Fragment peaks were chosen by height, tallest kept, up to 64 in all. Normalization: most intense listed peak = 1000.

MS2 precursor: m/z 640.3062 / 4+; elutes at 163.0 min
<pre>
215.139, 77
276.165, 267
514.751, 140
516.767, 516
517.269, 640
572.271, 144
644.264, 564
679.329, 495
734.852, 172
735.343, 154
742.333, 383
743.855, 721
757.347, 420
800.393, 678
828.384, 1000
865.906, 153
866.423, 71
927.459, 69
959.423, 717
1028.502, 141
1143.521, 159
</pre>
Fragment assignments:
ion	m/z
y2 +TR	276.165
y6	742.333
y8 +GK	927.459
y9 +T	1028.502
y9(2+)	514.751
y10 +D	1143.521
y10(2+)	572.271
y12(2+) +TL	679.329
y13(2+) +E	743.855
y14(2+) +L	800.393
y15(2+) +M	865.906
b5	644.264
b6 +L	757.347
b7 +A	828.384
b8 +M	959.423
y13-18(2+)	734.852
y13-17(2+)	735.343
int(TL)	215.139
Ranking: {"ERNDELAMLETLDTGKSYSETR": "confident, 99%"}
PTMs: none
Elemental formula: C105H172N30O42S
Share of listed intensity explained: 84%
Backbone bonds with an ion: 11 of 21
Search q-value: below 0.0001
Protein: Betaine aldehyde dehydrogenase (betB, Q88CW7)
Residues: 81-102
Observed mass: 2557.196 Da

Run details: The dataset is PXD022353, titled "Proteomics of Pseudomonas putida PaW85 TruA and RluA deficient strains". The sample was sourced from Pseudomonas putida KT2440. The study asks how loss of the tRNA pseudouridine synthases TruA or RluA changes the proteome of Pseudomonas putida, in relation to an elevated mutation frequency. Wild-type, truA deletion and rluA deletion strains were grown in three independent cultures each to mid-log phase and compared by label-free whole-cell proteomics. Sample details: strain: PaW85 (KT2440 isogenic); material: whole cells; genotype: truA deletion; medium: M9 glucose + casamino acids; time: mid-log phase. Enzymatic digestion was performed using trypsin. Note that the instrument was LTQ Orbitrap XL.